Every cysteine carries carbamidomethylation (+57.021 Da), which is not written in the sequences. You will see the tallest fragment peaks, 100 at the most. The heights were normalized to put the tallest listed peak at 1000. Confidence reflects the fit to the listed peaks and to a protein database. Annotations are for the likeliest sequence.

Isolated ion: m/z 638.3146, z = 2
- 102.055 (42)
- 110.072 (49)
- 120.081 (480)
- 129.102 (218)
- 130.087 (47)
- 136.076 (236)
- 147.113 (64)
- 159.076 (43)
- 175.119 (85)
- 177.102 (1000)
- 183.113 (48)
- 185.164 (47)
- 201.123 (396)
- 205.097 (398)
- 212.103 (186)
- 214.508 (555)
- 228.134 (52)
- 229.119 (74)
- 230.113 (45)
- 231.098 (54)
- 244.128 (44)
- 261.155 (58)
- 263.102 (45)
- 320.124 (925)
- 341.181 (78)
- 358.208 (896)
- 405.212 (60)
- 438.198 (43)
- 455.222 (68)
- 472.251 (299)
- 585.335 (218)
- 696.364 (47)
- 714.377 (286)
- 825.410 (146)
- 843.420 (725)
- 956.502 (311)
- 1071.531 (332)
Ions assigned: {"a2": 177.102, "b3": 320.124, "y3": 358.208, "y7": 843.420, "imm(F)": 120.081, "b2": 205.097, "internal-DI-CO": 201.123, "y9": 1071.531, "y8": 956.502, "y4": 472.251, "y6": 714.377, "y5": 585.335, "y1-H2O": 129.102, "internal-NP": 212.103, "y7-H2O": 825.410, "y3-NH3": 341.181, "internal-DI": 229.119, "y4-NH3": 455.222, "y1": 147.113, "y2": 261.155, "internal-LN": 228.134, "y1-NH3": 130.087, "y6-H2O": 696.364, "internal-FD": 263.102, "y2-NH3": 244.128, "imm(E)": 102.055}
Candidate sequences:
#1 GFDIEELNPNK (confidence 99%)
PTMs: none; Theoretical neutral mass: 1274.6143 Da; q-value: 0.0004; Order not shown by the fragments: G1-F2

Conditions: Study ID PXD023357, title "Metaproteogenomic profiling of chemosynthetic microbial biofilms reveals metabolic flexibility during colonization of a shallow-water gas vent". Metaproteogenomic study of filamentous chemosynthetic microbial biofilms at a shallow-water CO2/H2S gas vent, comparing a young biofilm (grown 4 days on glass slides) with an established filament community on rocks. One sample of each stage was analysed by label-free metaproteomics, with metagenomes used for protein identification. Protease: trypsin.